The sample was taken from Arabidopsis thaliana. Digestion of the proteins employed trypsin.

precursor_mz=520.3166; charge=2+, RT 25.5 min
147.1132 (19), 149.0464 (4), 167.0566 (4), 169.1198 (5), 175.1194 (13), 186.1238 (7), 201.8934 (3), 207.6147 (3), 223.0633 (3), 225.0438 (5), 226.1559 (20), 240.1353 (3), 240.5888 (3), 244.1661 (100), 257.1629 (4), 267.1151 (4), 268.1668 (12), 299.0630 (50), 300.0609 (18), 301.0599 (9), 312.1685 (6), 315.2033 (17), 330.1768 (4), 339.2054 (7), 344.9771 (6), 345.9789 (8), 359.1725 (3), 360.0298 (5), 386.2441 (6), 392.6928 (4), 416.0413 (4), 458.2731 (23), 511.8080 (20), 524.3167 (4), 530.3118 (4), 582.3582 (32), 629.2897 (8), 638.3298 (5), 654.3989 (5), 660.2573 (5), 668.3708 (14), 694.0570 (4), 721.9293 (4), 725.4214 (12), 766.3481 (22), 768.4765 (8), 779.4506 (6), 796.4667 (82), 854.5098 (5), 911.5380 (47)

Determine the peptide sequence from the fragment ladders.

The precursor at m/z 520.3166, charge 2+, has a neutral mass of 1038.619 Da.

Take water plus a proton (19.018) as the start and read the y series from the C-terminus:
y1 147.1132: +128.0954 = K
y2 244.1661: +97.0529 = P
y3 315.2033: +71.0372 = A
y4 386.2441: +71.0408 = A
y6 582.3582: +196.1141 = a gap that could be P + V
y 854.5098: +272.1516 = unidentified residues
y 911.5380: +57.0282 = G
From the final y ion to the whole peptide (MH+): 128.09 = K

The b ladder begins at 1.007 (a proton) and is read from the N-terminus:
b2 186.1238: +185.1165 = a gap that could be G + K
b4 330.1768: +144.0530 = a gap that could be G + S
b5 458.2731: +128.0963 = K
b7 654.3989: +196.1258 = a gap that could be P + V
b8 725.4214: +71.0225 = A
b9 796.4667: +71.0453 = A
Last b -> MH+ - H2O (whole peptide): 225.15 = a gap that could be K + P

Combined: KG[144.0530 Da]K[196.1258 Da]AAPK. These steps give only the mass of each gap.

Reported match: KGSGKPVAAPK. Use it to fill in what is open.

144.0530: SG, 144.053 by calculation
196.1258: PV, 196.121 by calculation
Whole peptide: calculated 1038.619 Da, measured 1038.619.

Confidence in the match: 0.99
Ion assignments:
mz,ion
147.11,y1
186.12,b2
226.16,y2-H2O
240.14,internal AAP
244.17,y2
268.17,internal PVA
312.17,b4-H2O
315.20,y3
330.18,b4
339.21,internal PVAA
386.24,y4
458.27,b5
511.81,prec-NH3 2+
582.36,y6
654.40,b7
725.42,b8
768.48,a9
779.45,b9-NH3
796.47,b9
854.51,y9
911.54,y10